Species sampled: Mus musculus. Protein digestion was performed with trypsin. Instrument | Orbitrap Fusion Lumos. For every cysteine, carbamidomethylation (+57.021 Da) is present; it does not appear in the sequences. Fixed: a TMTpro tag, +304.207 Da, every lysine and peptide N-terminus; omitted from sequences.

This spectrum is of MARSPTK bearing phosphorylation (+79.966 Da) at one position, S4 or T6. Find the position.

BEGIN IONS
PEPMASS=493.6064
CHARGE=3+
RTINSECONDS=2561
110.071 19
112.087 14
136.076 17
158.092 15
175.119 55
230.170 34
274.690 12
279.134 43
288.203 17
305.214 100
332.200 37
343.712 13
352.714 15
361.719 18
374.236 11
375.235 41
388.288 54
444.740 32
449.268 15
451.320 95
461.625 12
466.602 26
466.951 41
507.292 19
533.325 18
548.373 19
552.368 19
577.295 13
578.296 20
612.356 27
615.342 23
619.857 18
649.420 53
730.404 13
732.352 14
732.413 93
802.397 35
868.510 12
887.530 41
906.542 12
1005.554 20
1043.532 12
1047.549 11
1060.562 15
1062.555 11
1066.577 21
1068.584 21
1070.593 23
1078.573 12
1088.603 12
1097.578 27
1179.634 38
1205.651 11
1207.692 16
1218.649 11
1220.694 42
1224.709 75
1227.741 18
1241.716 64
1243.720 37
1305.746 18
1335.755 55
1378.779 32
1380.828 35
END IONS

Supporting ion data: y2+ at 552.368 and y3+ at 649.420. Fit: S4, not T6. The modification sits at S4, so the peptide is MARS[+79.9663]PTK.

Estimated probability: 99%
What each peak is: 112.087 = immonium R-NH3 | 305.214 = intact tag | 332.200 = b3++ | 451.320 = y1+ | 507.292 = b2+ | 552.368 = y2+ | 649.420 = y3+ | 732.413 = b4-H3PO4+